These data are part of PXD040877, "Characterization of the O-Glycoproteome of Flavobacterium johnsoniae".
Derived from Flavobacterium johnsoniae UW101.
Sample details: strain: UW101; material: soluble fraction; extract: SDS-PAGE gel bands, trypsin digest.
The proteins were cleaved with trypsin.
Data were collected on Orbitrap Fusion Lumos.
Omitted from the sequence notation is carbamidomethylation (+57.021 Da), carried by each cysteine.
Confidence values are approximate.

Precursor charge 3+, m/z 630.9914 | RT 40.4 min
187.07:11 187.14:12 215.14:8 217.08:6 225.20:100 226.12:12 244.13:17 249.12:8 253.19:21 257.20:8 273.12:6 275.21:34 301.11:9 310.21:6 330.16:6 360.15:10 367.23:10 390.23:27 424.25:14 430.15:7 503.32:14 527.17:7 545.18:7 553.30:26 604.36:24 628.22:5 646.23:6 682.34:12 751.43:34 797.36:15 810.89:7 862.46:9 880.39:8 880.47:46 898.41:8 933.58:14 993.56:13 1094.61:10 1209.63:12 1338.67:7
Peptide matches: {"(+26)-LLGGGEEDTIEFTIDKK": "highly likely"}
Bonds covered: 14 of 16; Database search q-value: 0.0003; Protein: Blue (Type 1) copper domain protein (Fjoh_2412, A5FH82); Location: 134-150; Species: Flavobacterium johnsoniae; Residues whose order the peaks leave open: L1-L2
Peak assignments:
187.07 11 internal-GE
187.14 12 internal-TI-CO
215.14 8 internal-TI
217.08 6 internal-DT
225.20 100 a2
226.12 12 none
244.13 17 internal-DK
249.12 8 internal-FT
253.19 21 b2
257.20 8 y2-H2O
273.12 6 none
275.21 34 y2
301.11 9 internal-GGGE
310.21 6 b3
330.16 6 internal-DTI
360.15 10 none
367.23 10 b4
390.23 27 y3
424.25 14 b5
430.15 7 none
503.32 14 y4
527.17 7 none
545.18 7 none
553.30 26 b6
604.36 24 y5
628.22 5 none
646.23 6 none
682.34 12 b7
751.43 34 y6
797.36 15 b8
810.89 7 y15-H2O++
862.46 9 y7-H2O
880.39 8 b9-H2O
880.47 46 y7
898.41 8 b9
933.58 14 none
993.56 13 y8
1094.61 10 y9
1209.63 12 y10
1338.67 7 y11